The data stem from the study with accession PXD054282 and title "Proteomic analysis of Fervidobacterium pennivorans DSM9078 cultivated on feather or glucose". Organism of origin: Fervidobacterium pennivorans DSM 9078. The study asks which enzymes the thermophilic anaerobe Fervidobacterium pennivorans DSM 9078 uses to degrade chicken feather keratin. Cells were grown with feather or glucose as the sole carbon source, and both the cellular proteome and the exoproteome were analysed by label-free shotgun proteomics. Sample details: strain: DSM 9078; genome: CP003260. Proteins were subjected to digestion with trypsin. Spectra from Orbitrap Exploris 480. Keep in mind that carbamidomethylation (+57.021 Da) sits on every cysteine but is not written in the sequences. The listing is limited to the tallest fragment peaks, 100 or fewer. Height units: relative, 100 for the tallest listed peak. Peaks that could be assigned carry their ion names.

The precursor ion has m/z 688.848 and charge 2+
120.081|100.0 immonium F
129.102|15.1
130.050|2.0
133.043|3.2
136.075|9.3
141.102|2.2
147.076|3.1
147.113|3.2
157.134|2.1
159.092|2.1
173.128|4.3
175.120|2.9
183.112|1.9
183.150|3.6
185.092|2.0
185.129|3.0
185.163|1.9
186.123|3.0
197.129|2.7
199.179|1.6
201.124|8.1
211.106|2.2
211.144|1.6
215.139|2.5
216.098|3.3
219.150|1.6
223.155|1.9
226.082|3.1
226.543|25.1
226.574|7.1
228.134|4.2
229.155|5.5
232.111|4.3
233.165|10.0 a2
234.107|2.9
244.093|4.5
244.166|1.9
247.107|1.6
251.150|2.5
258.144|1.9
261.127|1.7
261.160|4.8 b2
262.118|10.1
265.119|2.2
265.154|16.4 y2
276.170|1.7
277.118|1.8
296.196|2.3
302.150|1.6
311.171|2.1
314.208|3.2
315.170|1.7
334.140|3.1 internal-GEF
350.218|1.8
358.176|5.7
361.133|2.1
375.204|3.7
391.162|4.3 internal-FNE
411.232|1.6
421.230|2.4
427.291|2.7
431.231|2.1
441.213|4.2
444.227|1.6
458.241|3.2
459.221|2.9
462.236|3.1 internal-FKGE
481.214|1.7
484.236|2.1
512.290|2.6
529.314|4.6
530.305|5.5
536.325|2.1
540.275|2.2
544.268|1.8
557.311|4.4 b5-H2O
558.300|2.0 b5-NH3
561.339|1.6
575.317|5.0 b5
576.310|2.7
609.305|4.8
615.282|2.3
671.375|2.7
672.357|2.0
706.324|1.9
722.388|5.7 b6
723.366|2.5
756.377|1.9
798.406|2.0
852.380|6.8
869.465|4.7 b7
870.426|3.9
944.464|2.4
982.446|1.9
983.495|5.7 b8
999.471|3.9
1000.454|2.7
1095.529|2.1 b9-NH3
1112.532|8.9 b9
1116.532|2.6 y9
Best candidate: IFKGEFFNEFV (98%)
Modifications: none
Chemical formula: C69H93N13O17
Monoisotopic mass: 1375.6812 Da
Intensity explained: 39%
Bonds covered: 6 of 10
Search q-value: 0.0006
Source protein: Probable glycine dehydrogenase (decarboxylating) subunit 1 (gcvPA, H9UCE7)
Protein's organism: Fervidobacterium pennivorans
Precursor neutral mass: 1375.681 Da
Specificity: one end was not made by the enzyme